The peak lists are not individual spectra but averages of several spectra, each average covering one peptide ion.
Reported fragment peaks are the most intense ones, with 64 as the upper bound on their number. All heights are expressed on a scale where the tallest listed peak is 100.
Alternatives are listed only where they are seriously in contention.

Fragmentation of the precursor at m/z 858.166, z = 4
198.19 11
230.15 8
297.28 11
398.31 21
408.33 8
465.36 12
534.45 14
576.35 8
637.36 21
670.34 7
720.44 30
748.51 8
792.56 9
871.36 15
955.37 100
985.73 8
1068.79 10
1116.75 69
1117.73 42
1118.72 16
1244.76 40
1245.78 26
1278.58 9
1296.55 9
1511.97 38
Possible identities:
1. M[+15.9949]TEDVQMNDSEPQPAASAPAVGAPALSTLHHLK, probability 0.55
2. MTEDVQM[+15.9949]NDSEPQPAASAPAVGAPALSTLHHLK, probability 0.35
Localization is not certain.
Peak annotations, assuming the first: 534.45 [y4], 637.36 [y20^3], 720.44 [b6], 748.51 [y6], 871.36 [y18^2], 955.37 [y20^2], 1116.75 [y10], 1117.73 [y10 M+1], 1244.76 [y12], 1245.78 [y12 M+1], 1278.58 [b11-H2O], 1296.55 [b11], 1511.97 [y15]

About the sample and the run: Material from Zea mays was analysed. MS2 fragmentation method: HCD. Fragment tolerance: 0.5 m/z.